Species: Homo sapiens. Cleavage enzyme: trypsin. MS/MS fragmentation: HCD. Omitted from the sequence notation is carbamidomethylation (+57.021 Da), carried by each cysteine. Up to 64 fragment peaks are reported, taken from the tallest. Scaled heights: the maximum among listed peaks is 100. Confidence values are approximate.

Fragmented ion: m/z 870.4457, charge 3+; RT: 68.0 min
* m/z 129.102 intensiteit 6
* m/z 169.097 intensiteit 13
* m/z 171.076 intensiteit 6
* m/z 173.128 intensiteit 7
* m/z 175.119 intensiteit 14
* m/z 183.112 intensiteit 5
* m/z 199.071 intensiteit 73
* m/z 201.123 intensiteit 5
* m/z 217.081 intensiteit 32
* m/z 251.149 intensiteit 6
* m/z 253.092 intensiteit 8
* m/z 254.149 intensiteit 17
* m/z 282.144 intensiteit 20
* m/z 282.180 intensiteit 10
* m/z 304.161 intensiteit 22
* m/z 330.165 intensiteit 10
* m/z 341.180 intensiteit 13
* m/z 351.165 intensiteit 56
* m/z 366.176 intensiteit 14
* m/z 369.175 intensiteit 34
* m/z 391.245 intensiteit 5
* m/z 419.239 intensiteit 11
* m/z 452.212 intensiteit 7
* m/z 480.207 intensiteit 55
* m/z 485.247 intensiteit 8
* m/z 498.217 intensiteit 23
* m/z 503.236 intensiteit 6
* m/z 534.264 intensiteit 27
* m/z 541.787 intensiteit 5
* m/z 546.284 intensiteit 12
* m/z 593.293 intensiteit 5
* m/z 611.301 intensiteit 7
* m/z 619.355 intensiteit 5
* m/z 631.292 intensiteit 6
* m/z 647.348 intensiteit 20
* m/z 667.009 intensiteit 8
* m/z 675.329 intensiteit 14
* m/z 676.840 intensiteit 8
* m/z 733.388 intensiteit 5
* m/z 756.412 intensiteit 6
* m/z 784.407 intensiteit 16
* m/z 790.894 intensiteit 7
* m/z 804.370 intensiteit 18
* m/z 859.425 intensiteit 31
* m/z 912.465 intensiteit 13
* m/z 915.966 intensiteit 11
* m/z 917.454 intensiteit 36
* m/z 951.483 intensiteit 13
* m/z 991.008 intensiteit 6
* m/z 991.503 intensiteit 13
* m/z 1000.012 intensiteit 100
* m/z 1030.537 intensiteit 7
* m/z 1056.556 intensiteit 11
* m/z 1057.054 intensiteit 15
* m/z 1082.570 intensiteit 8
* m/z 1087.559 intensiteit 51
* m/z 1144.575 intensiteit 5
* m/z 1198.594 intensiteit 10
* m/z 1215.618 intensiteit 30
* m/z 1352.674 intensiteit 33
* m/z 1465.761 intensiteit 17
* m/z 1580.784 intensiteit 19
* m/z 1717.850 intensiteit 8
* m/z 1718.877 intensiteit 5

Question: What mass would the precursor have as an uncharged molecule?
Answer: With 1.00728 as the proton mass, (m/z − 1.00728) × 3 = 2608.315 Da.

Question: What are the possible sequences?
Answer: [Gln->pyro-Glu]-QGLSELPAIHDLHQGILEELEER
P(correct): 0.99

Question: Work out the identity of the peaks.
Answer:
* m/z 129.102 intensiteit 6 [?]
* m/z 169.097 intensiteit 13 [internal PA]
* m/z 171.076 intensiteit 6 [?]
* m/z 173.128 intensiteit 7 [internal LS-CO]
* m/z 175.119 intensiteit 14 [y1]
* m/z 183.112 intensiteit 5 [internal LS-H2O]
* m/z 199.071 intensiteit 73 [internal SE-H2O]
* m/z 201.123 intensiteit 5 [internal LS]
* m/z 217.081 intensiteit 32 [internal SE]
* m/z 251.149 intensiteit 6 [internal IH]
* m/z 253.092 intensiteit 8 [internal HD]
* m/z 254.149 intensiteit 17 [a3]
* m/z 282.144 intensiteit 20 [b3]
* m/z 282.180 intensiteit 10 [internal LPA]
* m/z 304.161 intensiteit 22 [y2]
* m/z 330.165 intensiteit 10 [internal LSE]
* m/z 341.180 intensiteit 13 [a4]
* m/z 351.165 intensiteit 56 [b4-H2O]
* m/z 366.176 intensiteit 14 [internal IHD]
* m/z 369.175 intensiteit 34 [b4]
* m/z 391.245 intensiteit 5 [?]
* m/z 419.239 intensiteit 11 [internal PAIH]
* m/z 452.212 intensiteit 7 [?]
* m/z 480.207 intensiteit 55 [b5-H2O]
* m/z 485.247 intensiteit 8 [?]
* m/z 498.217 intensiteit 23 [b5]
* m/z 503.236 intensiteit 6 [internal HDLH]
* m/z 534.264 intensiteit 27 [internal PAIHD]
* m/z 541.787 intensiteit 5 [?]
* m/z 546.284 intensiteit 12 [y4]
* m/z 593.293 intensiteit 5 [b6-H2O]
* m/z 611.301 intensiteit 7 [b6]
* m/z 619.355 intensiteit 5 [?]
* m/z 631.292 intensiteit 6 [?]
* m/z 647.348 intensiteit 20 [internal PAIHDL]
* m/z 667.009 intensiteit 8 [?]
* m/z 675.329 intensiteit 14 [y5]
* m/z 676.840 intensiteit 8 [y11++]
* m/z 733.388 intensiteit 5 [y12++]
* m/z 756.412 intensiteit 6 [?]
* m/z 784.407 intensiteit 16 [?]
* m/z 790.894 intensiteit 7 [y13++]
* m/z 804.370 intensiteit 18 [y6]
* m/z 859.425 intensiteit 31 [y14++]
* m/z 912.465 intensiteit 13 [?]
* m/z 915.966 intensiteit 11 [y15++]
* m/z 917.454 intensiteit 36 [y7]
* m/z 951.483 intensiteit 13 [y16++]
* m/z 991.008 intensiteit 6 [y17-H2O++]
* m/z 991.503 intensiteit 13 [y17-NH3++]
* m/z 1000.012 intensiteit 100 [y17++]
* m/z 1030.537 intensiteit 7 [y8]
* m/z 1056.556 intensiteit 11 [y18++]
* m/z 1057.054 intensiteit 15 [y18++ isotope]
* m/z 1082.570 intensiteit 8 [?]
* m/z 1087.559 intensiteit 51 [y9]
* m/z 1144.575 intensiteit 5 [?]
* m/z 1198.594 intensiteit 10 [y10-NH3]
* m/z 1215.618 intensiteit 30 [y10]
* m/z 1352.674 intensiteit 33 [y11]
* m/z 1465.761 intensiteit 17 [y12]
* m/z 1580.784 intensiteit 19 [y13]
* m/z 1717.850 intensiteit 8 [y14]
* m/z 1718.877 intensiteit 5 [?]

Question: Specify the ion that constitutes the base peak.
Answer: That's y17++ at m/z 1000.012, in other words the last 17 residues (PAIHDLHQGILEELEER), charge 2+.